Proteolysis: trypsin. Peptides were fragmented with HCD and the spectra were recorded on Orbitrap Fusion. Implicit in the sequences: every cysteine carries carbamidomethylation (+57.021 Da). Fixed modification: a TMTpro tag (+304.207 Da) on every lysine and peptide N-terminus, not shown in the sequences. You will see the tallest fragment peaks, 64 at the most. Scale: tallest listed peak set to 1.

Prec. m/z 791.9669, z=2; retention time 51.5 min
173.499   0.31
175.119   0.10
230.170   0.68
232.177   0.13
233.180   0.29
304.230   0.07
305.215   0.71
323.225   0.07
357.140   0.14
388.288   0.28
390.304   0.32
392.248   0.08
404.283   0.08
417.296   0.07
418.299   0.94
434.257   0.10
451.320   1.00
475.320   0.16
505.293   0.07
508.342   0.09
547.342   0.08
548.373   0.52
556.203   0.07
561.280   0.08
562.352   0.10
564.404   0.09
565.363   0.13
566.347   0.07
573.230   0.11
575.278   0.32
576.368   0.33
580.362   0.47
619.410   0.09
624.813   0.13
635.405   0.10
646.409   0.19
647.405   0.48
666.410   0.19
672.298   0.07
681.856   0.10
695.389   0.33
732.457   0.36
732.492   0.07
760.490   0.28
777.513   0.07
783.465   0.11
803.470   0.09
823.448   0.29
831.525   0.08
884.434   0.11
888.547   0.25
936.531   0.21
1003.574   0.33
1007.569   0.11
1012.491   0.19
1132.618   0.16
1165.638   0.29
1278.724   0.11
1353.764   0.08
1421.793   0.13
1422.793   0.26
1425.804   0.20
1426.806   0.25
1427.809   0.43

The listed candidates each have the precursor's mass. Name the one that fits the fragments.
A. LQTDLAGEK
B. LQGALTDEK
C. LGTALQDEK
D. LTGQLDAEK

Candidate C: LGTALQDEK. Series b and y, matched ions: 8 for A, 8 for B, 15 for C and 8 for D.

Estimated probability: 99%
Assigned peaks: {"305.22": "cleaved tag", "390.30": "a1", "418.30": "b1", "451.32": "y1", "475.32": "b2", "548.37": "a3", "562.35": "y2-H2O", "576.37": "b3", "580.36": "y2", "619.41": "a4", "647.41": "b4", "695.39": "y3", "732.49": "a5", "760.49": "b5", "823.45": "y4", "888.55": "b6", "936.53": "y5", "1003.57": "b7", "1007.57": "y6", "1132.62": "b8", "1165.64": "y8"}